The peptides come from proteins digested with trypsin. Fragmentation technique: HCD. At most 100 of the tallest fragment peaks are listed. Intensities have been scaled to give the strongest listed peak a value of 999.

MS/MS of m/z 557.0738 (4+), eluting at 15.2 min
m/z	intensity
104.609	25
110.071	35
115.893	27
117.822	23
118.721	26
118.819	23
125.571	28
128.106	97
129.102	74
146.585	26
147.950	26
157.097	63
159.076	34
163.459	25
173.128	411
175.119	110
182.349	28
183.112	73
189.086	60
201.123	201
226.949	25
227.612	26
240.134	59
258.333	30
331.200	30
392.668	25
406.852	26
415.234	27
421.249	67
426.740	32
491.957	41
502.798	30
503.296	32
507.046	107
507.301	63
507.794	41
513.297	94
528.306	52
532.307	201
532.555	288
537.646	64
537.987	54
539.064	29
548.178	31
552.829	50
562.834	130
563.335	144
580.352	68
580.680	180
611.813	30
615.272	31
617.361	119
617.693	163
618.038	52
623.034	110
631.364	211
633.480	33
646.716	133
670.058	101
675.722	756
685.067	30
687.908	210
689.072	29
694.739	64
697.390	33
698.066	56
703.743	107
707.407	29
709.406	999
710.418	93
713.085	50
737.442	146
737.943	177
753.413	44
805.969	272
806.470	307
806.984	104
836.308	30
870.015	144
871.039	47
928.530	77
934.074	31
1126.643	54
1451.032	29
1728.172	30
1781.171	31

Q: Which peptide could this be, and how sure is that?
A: VTSAQKHVLHVQLNRPNKR
Reliability: confident

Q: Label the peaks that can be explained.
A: 175.119 y1; 513.297 y8++; 562.834 y9++; 631.364 y10++; 421.249 y10+++; 687.908 y11++; 737.442 y12++; 491.957 y12+++; 805.969 y13++; 537.646 y13+++; 870.015 y14++; 580.352 y14+++; 623.034 y15+++; 646.716 y16+++; 675.722 y17+++; 507.046 y17++++; 709.406 y18+++; 532.307 y18++++; 201.123 b2; 183.112 b2-H2O; 173.128 a2; 159.076 internal-SA; 189.086 internal-TS; 110.071 H immonium; 507.301 y17++++ isotope; 532.555 y18++++ isotope; 563.335 y9++ isotope; 737.943 y12++ isotope; 806.470 y13++ isotope